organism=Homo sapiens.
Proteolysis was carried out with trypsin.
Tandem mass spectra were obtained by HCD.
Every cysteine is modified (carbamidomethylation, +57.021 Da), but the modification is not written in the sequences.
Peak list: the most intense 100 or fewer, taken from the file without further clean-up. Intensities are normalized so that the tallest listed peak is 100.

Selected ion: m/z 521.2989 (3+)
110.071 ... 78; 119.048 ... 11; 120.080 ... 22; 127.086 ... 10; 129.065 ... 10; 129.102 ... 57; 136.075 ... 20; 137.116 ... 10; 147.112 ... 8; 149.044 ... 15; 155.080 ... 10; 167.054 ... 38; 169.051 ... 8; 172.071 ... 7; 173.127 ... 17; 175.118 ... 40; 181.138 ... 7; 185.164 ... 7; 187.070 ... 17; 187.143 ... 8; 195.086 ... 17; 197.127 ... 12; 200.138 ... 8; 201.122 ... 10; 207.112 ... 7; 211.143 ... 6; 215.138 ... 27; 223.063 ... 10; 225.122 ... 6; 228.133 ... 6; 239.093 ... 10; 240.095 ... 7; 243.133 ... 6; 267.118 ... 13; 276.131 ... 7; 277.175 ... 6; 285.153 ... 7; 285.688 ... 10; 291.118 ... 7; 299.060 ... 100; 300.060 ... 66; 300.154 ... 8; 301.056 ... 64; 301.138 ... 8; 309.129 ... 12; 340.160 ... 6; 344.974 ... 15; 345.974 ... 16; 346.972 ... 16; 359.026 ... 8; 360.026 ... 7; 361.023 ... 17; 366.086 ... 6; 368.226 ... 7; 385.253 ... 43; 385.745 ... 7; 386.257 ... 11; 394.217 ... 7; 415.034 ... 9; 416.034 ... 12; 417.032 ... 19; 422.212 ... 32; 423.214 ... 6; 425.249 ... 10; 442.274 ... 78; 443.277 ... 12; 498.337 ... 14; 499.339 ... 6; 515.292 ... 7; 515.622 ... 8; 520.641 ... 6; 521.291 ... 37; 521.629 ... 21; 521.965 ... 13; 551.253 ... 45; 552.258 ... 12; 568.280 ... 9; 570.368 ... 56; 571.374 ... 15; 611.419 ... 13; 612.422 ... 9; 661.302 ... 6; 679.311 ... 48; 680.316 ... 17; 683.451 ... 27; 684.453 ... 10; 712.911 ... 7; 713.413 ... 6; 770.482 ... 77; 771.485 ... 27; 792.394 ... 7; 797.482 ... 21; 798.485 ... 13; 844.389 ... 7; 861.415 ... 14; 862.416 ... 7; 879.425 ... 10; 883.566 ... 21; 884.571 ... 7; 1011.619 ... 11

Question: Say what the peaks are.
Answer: 175.12 -> y1; 385.25 -> y3; 442.27 -> y4; 570.37 -> y5; 285.69 -> y5(2+); 683.45 -> y6; 770.48 -> y7; 385.75 -> y7(2+); 883.57 -> y8; 1011.62 -> y9; 712.91 -> y13(2+); 195.09 -> b2; 309.13 -> b3; 422.21 -> b4; 551.25 -> b5; 276.13 -> b5(2+); 679.31 -> b6; 340.16 -> b6(2+); 792.39 -> b7; 879.43 -> b8; 368.23 -> y3-NH3; 425.25 -> y4-NH3; 277.18 -> y5-NH3(2+); 291.12 -> b3-H2O; 661.30 -> b6-H2O; 861.42 -> b8-H2O; 394.22 -> a4; 515.29 -> precursor-H2O(3+); 515.62 -> precursor-NH3(3+); 521.29 -> precursor(3+); 127.09 -> internal-GP-CO; 155.08 -> internal-GP; 172.07 -> internal-GN; 173.13 -> internal-IS-CO; 200.14 -> internal-NL-CO; 201.12 -> internal-IS; 211.14 -> internal-PI; 215.14 -> internal-LE-CO; 225.12 -> internal-LE-H2O; 228.13 -> internal-NL; 243.13 -> internal-LE; 285.15 -> internal-GNL; 110.07 -> immonium H; 386.26 -> y3 M+1; 423.21 -> b4 M+1; 443.28 -> y4 M+1; 521.63 -> precursor(3+) M+1; 521.97 -> precursor(3+) M+2; 552.26 -> b5 M+1; 571.37 -> y5 M+1; 680.32 -> b6 M+1; 684.45 -> y6 M+1; 713.41 -> y13(2+) M+1; 771.49 -> y7 M+1; 862.42 -> b8-H2O M+1; 884.57 -> y8 M+1

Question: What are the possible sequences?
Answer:
1. HGNLEQISIKGPIR - 0.99

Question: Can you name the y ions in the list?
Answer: y1, y3, y4, y5, y6, y7, y8, y9 and y13.